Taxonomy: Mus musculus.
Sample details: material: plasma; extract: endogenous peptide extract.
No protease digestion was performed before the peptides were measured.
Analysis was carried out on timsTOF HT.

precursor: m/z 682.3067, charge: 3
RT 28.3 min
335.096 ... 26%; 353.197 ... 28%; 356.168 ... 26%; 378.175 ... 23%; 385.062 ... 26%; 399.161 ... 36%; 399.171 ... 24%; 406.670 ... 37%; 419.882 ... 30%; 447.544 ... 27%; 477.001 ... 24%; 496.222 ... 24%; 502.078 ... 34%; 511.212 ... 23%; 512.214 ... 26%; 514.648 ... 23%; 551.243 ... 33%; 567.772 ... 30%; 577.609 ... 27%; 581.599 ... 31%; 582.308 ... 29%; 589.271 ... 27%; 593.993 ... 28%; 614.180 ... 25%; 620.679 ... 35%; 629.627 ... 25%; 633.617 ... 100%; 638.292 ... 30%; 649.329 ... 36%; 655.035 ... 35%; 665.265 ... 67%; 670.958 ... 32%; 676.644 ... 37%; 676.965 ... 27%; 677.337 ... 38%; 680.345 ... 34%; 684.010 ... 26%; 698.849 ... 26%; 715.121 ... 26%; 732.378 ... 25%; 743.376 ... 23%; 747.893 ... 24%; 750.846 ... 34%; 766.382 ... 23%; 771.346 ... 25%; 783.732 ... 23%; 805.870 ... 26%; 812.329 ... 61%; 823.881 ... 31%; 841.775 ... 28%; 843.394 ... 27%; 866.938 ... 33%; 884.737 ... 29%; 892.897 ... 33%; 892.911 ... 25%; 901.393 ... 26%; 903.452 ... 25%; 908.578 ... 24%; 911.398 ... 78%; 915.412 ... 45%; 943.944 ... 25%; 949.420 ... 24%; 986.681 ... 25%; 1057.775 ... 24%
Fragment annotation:
mz,ion
399.161,y3
665.265,y5
812.329,y6
406.670,y6++
911.398,y7
843.394,y14++
949.420,y16++
511.212,b9++
823.881,b14++
805.870,y13-H2O++
399.171,b4-H2O
750.846,b13-NH3++
Match: FPDGTKEMDIVFHEHQD
ID confidence: very likely, 90%
Other contenders: none in contention
Mass error: -0.7 ppm
Protein match: Serine protease inhibitor A3K (Serpina3k, P07759)
Taxon: Mus musculus
Order taken from the database: P2-D3, G4-D9, H13-E14, H15-D17